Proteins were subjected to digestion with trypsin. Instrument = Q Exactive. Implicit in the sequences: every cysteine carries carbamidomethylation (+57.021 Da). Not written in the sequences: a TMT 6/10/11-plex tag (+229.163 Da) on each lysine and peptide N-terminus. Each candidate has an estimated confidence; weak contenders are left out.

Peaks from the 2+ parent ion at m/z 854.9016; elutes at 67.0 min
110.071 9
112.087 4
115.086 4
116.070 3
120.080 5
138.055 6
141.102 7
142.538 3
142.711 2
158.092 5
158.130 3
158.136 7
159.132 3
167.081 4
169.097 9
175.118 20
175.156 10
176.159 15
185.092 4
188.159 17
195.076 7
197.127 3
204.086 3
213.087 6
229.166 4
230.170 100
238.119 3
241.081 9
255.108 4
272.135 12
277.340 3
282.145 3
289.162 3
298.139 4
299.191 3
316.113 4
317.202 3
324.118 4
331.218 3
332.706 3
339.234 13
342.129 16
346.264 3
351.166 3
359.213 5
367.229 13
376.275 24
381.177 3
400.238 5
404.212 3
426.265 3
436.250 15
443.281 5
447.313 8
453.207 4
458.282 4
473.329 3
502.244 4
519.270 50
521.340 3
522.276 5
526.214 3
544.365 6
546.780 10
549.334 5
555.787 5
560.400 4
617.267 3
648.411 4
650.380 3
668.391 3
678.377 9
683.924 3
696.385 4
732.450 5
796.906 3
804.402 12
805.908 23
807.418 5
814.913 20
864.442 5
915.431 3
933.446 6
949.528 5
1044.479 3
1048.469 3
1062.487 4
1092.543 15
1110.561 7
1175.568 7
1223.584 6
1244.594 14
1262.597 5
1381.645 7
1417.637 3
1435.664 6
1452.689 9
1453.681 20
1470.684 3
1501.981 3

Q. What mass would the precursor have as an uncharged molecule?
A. Neutral mass: 1707.789 Da; formula: (m/z − 1.00728) × 2.

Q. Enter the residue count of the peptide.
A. Its length is 12 residues.

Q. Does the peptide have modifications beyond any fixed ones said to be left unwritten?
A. Yes. The peptide carries the following: phosphorylation on S2.

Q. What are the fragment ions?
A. {"y_1 +R": 175.118, "y_2 +N": 289.162, "y_4 +MV": 519.270, "y_7 +GLD": 804.402, "y_8 +E": 933.446, "y_9 +E": 1062.487, "y_10 +L": 1175.568, "b_1 +H": 367.229, "y_1-NH3": 158.092, "y_2-NH3": 272.135, "y_4-NH3": 502.244, "y_5-NH3": 617.267, "y_8-H2O": 915.431, "y_9-H2O": 1044.479, "y_11-H3PO4": 1244.594, "b_2-H3PO4": 436.250, "b_3-H3PO4": 549.334, "b_4-H3PO4": 678.377, "b_5-H3PO4": 807.418, "b_6-H3PO4": 864.442, "b_8-H3PO4": 1092.543, "b_8-H3PO4(2+)": 546.780, "b_9-H3PO4": 1223.584, "a_1": 339.234, "parent-H3PO4(2+)": 805.908, "int EEG": 316.113, "immonium H": 110.071, "immonium R-NH3": 112.087, "tag ion": 230.170}

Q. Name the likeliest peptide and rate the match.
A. HS(ph)LEEGLDMVNR, 0.99

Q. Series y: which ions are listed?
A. y1, y2, y4, y7, y8, y9 and y10.

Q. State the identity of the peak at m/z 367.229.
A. Assignment for m/z 367.229: b_1, i.e. the first residue (H), charge 1+.